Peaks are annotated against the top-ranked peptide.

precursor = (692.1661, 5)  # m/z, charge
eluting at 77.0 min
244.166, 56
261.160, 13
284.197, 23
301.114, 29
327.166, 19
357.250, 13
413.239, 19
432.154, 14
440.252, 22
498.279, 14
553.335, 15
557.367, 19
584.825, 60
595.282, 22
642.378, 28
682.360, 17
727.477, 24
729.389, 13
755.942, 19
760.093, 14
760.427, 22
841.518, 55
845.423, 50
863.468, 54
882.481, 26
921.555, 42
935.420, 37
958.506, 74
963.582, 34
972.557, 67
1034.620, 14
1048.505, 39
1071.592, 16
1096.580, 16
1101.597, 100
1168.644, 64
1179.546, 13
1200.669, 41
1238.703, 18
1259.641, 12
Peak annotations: 498.279 y4, 413.239 y7^2 +DIV, 882.481 y8 +G, 1096.580 y10 +DV, 1259.641 y11 +Y, 863.468 y16^2, 760.093 y21^3, 595.282 b5, 935.420 b8 +PEN, 1048.505 b9 +L, 1179.546 b10 +M, 327.166 internal PTQ, 440.252 internal PTQI, 553.335 internal PTQII, 760.427 y21^3+i
ID: SQIHEPENLMPTQIIPGKALYDVGDIVHSVR
Confidence: 0.90
Lower-ranked matches: none found
Modifications: none
Formula: C153H246N42O47S
Calculated mass: 3455.7871 Da
Precursor mass error: +2.0 ppm
Explained intensity: 28%
Backbone bonds with an ion: 10 of 30
From protein: Lysine-specific demethylase 3A (Kdm3a, Q6PCM1)
Species: Mus musculus
Probably mixed in: ALVEMNGISLLPK, charge 2, m/z 692.90; its peaks: 244.166 y2, 284.197 b3, 357.250 y3, 557.367 y5, 727.477 y7, 841.518 y8, 972.557 y9, 1101.597 y10, 1200.669 y11

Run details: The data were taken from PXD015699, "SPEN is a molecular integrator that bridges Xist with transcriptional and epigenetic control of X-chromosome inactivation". The sample was obtained from Mus musculus. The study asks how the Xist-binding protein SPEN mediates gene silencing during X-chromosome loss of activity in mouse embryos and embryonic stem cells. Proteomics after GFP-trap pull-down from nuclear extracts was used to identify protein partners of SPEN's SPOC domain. The digesting enzyme was trypsin. Fragmentation was carried out by HCD, with Q Exactive HF-X as the instrument.